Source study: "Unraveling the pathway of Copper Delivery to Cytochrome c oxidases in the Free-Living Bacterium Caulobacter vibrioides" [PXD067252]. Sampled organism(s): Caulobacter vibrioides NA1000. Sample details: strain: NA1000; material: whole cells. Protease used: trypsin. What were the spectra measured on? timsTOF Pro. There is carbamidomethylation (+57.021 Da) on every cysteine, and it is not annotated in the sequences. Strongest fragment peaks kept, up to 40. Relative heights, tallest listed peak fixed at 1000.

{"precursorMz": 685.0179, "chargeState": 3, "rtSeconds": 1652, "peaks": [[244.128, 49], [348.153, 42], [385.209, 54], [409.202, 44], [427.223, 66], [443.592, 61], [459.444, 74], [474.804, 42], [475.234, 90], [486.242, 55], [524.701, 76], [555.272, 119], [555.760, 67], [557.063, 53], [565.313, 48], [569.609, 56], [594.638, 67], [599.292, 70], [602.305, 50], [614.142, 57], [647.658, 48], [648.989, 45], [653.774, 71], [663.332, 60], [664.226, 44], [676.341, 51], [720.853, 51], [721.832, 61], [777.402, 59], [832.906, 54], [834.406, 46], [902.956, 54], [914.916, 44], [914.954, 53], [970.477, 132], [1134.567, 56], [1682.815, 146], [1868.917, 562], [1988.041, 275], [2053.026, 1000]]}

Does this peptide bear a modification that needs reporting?
Yes, the peptide bears oxidation on M12.

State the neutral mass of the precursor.
Subtract 1.00728 from the m/z and multiply the result by 3: 2052.032 Da.

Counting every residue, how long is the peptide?
18 residues long.

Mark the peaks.
475.234 y(4); 834.406 y(7); 486.242 y(8) 2+; 599.292 y(10) 2+; 663.332 y(11) 2+; 720.853 y(12) 2+; 777.402 y(13) 2+; 1682.815 y(14); 594.638 y(15) 3+; 1868.917 y(16); 970.477 y(17) 2+; 409.202 y(7)-NH3 2+; 832.906 y(14)-H2O 2+

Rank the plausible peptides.
IASVELDKPEHM[+15.9949]IVGQDR
Estimated confidence: confident, 99%